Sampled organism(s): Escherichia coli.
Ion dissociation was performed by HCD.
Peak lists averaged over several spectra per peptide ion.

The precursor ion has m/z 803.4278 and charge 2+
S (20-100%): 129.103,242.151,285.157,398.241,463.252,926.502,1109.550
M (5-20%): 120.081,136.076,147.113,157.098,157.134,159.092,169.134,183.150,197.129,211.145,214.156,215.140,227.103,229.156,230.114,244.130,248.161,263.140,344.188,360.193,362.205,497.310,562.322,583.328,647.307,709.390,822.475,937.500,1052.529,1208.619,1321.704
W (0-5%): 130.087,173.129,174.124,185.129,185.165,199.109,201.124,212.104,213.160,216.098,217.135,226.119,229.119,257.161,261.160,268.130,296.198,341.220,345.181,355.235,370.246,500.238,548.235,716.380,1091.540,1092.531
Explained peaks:
* 147.113 = y1
* 248.161 = y2
* 362.205 = y3
* 463.252 = y4
* 562.322 = y5
* 709.390 = y6
* 822.475 = y7
* 937.500 = y8
* 1052.529 = y9
* 1109.550 = y10
* 1208.619 = y11
* 1321.704 = y12
* 157.098 = b1
* 285.157 = b2
* 398.241 = b3
* 497.310 = b4
* 130.087 = y1-NH3
* 345.181 = y3-NH3
* 1091.540 = y10-H2O
* 1092.531 = y10-NH3
* 716.380 = y13-H2O++
* 268.130 = b2-NH3
* 129.103 = a1
* 257.161 = a2
* 370.246 = a3
* 173.129 = internal VT-CO
* 185.165 = internal LV-CO
* 201.124 = internal VT
* 213.160 = internal LV
* 214.156 = internal QL-CO
* 216.098 = internal TN
* 229.119 = internal DL
* 242.151 = internal QL
* 261.160 = internal LF
* 341.220 = internal QLV
* 120.081 = immonium F
Best hit: (carb)-IQLVGDDLFVTNTK, very high
Chemical formula: C71H116N18O24
Theoretical neutral mass: 1604.8410 Da
Protein match: Enolase (eno, P0A6P9)
Position in protein: 312-325
Protein's organism: Escherichia coli
Residues the ladder does not order: none